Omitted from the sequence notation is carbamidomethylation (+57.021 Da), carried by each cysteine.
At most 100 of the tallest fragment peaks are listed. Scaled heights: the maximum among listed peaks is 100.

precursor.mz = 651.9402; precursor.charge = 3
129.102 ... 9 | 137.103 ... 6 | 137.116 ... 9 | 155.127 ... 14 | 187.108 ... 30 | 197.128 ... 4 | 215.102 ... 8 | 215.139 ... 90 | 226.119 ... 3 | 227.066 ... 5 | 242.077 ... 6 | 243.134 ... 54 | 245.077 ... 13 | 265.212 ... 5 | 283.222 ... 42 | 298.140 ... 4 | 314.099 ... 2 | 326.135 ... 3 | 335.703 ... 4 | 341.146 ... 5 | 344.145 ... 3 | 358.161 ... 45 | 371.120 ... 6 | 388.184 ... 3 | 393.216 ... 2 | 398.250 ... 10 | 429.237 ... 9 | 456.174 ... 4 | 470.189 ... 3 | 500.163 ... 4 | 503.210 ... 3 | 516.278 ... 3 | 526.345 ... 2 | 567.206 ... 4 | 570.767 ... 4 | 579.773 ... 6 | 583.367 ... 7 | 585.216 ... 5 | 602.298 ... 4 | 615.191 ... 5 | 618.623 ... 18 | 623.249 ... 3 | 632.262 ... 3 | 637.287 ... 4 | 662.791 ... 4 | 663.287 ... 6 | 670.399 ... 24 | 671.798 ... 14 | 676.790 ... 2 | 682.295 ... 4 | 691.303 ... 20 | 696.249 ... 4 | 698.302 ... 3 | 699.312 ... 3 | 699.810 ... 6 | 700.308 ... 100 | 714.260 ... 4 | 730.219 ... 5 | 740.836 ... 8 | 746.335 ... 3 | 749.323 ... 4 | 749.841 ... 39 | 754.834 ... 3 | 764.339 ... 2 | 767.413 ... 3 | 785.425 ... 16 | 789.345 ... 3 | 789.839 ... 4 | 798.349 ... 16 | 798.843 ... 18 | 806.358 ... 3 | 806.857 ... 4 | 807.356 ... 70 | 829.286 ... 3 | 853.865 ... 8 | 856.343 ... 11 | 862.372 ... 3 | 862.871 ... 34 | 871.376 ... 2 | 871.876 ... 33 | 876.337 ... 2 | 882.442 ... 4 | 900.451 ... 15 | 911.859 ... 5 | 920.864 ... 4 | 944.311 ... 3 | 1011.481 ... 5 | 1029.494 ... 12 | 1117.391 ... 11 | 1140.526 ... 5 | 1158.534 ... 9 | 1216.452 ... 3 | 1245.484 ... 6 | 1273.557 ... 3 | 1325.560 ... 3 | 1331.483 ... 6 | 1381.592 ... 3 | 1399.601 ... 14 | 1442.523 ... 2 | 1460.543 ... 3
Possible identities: {"IEDVGS(+79.97)DEEDDSGKDKK(+8.01)": "99%"}
Precursor mass error: +0.4 ppm
Intensity explained: 70%
Cleavages seen: 14 of 16
Order not fixed by the main ion series: V4-S6
Interpreted peaks: 700.31 y_13-98^2, 215.14 a_2, 807.36 y_15-98^2, 243.13 b_2, 358.16 b_3, 283.22 y_2, 749.84 y_14-98^2, 871.88 y_16-98^2, 187.11 int(DV-28), 670.40 y_6, 785.43 y_7, 900.45 y_8, 155.13 y_1, 671.80 y_12-98^2, 1399.60 y_13-98, 245.08 int(ED), 1029.49 y_9, 856.34 y_15^2, 398.25 y_3, 137.12 y_1-18, 1158.53 y_10, 215.10 int(DV), 583.37 y_5, 579.77 y_10^2, 265.21 y_2-18, 911.86 y_16-18^2, 227.07 int(ED-18), 1011.48 y_9-18, 1140.53 y_10-18, 570.77 y_10-18^2, 335.70 y_6^2, 882.44 y_8-18, 920.86 y_16^2, 637.29 y_11^2, 767.41 y_7-18, 1273.56 y_11, 344.15 int(EDV), 326.14 int(EDV-18), 388.18 int(DSGK), 698.30 b_7-98, 393.22 y_7^2, 526.35 y_4

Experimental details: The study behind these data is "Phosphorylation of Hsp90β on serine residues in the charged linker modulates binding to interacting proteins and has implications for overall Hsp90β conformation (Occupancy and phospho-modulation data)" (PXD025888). Sample species: Homo sapiens. MS/MS acquired on Orbitrap Fusion.